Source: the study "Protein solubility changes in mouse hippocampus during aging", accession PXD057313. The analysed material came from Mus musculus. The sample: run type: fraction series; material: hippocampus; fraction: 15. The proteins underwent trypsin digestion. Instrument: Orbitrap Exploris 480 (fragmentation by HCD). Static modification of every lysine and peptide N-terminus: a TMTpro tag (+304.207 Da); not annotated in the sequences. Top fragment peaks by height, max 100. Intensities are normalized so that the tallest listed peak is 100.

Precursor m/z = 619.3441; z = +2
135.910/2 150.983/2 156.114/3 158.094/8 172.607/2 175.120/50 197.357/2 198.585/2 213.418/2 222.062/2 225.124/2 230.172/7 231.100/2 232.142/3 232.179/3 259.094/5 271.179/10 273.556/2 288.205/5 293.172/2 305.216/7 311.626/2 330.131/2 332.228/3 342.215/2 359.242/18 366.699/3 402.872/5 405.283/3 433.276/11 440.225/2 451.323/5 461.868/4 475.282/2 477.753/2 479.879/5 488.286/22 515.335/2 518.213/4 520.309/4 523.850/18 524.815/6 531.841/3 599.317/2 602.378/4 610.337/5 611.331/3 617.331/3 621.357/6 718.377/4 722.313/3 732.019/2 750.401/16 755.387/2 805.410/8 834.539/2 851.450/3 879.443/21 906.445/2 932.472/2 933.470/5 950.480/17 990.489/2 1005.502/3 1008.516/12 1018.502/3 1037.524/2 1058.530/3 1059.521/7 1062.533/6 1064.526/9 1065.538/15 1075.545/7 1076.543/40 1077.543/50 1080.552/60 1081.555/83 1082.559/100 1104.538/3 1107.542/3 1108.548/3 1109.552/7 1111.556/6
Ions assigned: 175.12 is y1, 288.21 is y2, 359.24 is y3, 488.29 is y4, 617.33 is y5, 718.38 is y6, 805.41 is y7, 433.28 is b1, 520.31 is b2, 621.36 is b3, 750.40 is b4, 879.44 is b5, 950.48 is b6, 158.09 is y1-NH3, 271.18 is y2-NH3, 342.22 is y3-NH3, 599.32 is y5-H2O, 932.47 is b6-H2O, 405.28 is a1, 851.45 is a5, 610.34 is prec-H2O++, 330.13 is EEA internal, 305.22 is cleaved tag
Peptide candidates:
1. QSTEEAIR (confident)
Formula: C45[13C]7H89N13[15N]2O19
Monoisotopic mass: 1236.6635 Da
Explained intensity: 29%
Cleavages seen: 7 of 7
Source protein: Iduronate 2-sulfatase (Ids, Q08890)
Protein's organism: Mus musculus
Precursor neutral mass: 1236.674 Da
Order not fixed by the main ion series: none